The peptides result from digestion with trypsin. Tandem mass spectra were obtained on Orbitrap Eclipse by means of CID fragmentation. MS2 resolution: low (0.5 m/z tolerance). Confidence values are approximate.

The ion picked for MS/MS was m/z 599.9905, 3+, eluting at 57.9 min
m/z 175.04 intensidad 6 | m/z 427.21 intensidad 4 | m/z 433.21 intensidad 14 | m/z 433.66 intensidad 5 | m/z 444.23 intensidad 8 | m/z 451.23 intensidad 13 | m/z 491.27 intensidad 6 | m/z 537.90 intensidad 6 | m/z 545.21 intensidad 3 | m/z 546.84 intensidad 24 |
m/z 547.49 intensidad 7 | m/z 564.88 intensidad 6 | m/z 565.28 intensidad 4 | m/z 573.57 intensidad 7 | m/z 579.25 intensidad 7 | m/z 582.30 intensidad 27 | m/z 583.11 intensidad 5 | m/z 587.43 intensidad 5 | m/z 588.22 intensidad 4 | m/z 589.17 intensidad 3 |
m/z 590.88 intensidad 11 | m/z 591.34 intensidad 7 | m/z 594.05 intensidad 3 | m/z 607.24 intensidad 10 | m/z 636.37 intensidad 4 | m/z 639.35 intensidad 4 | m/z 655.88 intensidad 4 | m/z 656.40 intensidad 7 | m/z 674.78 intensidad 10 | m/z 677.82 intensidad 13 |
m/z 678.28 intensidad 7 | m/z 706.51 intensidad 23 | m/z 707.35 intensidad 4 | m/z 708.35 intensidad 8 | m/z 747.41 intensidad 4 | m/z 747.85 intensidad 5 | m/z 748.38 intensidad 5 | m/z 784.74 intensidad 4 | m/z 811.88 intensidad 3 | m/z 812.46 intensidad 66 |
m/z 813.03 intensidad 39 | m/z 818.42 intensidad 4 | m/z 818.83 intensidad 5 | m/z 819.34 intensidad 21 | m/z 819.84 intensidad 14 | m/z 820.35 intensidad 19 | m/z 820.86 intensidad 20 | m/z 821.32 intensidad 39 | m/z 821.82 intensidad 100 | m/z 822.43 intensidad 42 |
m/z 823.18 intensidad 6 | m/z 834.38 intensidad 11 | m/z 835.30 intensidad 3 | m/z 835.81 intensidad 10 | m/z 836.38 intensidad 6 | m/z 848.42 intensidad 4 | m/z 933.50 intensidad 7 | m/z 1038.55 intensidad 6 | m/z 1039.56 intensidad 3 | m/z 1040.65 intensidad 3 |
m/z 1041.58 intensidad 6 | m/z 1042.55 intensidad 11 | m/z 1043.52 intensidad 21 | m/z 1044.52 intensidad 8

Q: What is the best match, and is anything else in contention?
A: {"[TMTpro]-QRFEVQVYGPDR": "very high"}

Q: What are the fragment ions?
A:
y1	175.04
y4	444.23
y5	607.24
y7	834.38
y8	933.50
b1	433.21
b6++	546.84
b8++	677.82
b9++	706.51
b11++	812.46
y4-NH3	427.21
b4-NH3	848.42
a3	708.35
y11-NH3++ or y11-H2O++	674.78
y7 13C	835.30

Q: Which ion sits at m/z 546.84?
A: The peak at m/z 546.84 is assigned to b6++, which represents the first 6 residues (QRFEVQ), charge 2+.

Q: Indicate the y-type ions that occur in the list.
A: y1, y4, y5, y7 and y8.

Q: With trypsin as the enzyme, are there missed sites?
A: The chain stayed uncut after R2, which makes 1.

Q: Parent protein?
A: Ig-like domain repeat protein (KY5_3740, A0A291QB17), residues 589 to 600.